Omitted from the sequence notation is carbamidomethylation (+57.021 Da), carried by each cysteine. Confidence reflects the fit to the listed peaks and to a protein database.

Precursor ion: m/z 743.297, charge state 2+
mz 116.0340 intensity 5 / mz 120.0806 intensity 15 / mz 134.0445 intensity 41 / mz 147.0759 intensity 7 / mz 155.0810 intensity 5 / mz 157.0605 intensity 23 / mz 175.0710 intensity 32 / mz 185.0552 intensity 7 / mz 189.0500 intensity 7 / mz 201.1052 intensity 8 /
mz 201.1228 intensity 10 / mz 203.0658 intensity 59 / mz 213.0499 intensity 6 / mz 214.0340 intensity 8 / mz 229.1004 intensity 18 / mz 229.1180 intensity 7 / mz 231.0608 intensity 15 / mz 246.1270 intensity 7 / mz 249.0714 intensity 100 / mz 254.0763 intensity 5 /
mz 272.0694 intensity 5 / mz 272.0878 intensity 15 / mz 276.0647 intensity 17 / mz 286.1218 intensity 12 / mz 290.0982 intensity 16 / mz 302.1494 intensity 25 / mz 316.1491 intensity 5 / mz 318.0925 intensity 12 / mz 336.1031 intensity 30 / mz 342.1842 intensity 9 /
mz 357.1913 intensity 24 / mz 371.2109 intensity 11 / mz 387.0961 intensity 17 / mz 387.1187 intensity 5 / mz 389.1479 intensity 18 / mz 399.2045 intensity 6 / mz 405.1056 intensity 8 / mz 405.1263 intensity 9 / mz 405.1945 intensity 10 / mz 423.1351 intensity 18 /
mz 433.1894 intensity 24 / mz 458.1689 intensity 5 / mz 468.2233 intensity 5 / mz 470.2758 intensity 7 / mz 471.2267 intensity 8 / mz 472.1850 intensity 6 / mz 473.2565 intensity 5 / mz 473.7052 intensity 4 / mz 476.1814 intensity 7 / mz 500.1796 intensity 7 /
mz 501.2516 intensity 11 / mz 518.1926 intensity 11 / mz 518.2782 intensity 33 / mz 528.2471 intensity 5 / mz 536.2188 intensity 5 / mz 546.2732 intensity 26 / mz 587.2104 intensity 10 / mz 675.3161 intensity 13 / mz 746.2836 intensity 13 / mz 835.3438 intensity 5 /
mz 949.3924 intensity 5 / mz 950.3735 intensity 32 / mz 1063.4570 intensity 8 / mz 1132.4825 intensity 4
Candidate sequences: {"FGPMIQ(+0.98)CDLSSDD": "99%"}
Molecular formula: C61H92N14O25S2 | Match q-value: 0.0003 | Measured neutral mass: 1484.579 Da
Assignments: y1-H2O+ at 116.03; immonium F at 120.08; y1+ at 134.04; internal-SS-CO at 147.08; internal-GP at 155.08; internal-SS-H2O at 157.06; internal-SS at 175.07; internal-SD-H2O at 185.06; internal-PM-CO at 201.11; internal-LS at 201.12; internal-SD at 203.07; internal-PM at 229.10; internal-DL at 229.12; y2-H2O+ at 231.06; y2+ at 249.07; internal-SSD-H2O at 272.09; internal-CD at 276.06; internal-GPM at 286.12; internal-SSD at 290.10; b3+ at 302.15; internal-DLS at 316.15; y3-H2O+ at 318.09; y3+ at 336.10; internal-PMI at 342.18; internal-CDL at 389.15; internal-GPMI at 399.20; internal-Q(+0.98)CD at 405.11; y4-H2O+ at 405.13; a4+ at 405.19; y4+ at 423.14; b4+ at 433.19; internal-PMIQ(+0.98) at 471.23; internal-CDLS at 476.18; internal-IQ(+0.98)CD at 518.19; a5+ at 518.28; y5+ at 536.22; b5+ at 546.27; b6+ at 675.32; internal-PMIQ(+0.98)CD at 746.28; b7+ at 835.34; b8+ at 950.37; b9+ at 1063.46; b10-H2O+ at 1132.48

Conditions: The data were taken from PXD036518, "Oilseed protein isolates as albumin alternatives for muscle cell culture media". Sample conditions: organism: Glycine max; material: soybean protein isolate; extract: alkaline extraction, acid precipitation, soluble at pH 7.2, ultrafiltration 3 kDa. For digestion, trypsin was used. MS instrument: Orbitrap Exploris 480 | fragmentation: HCD.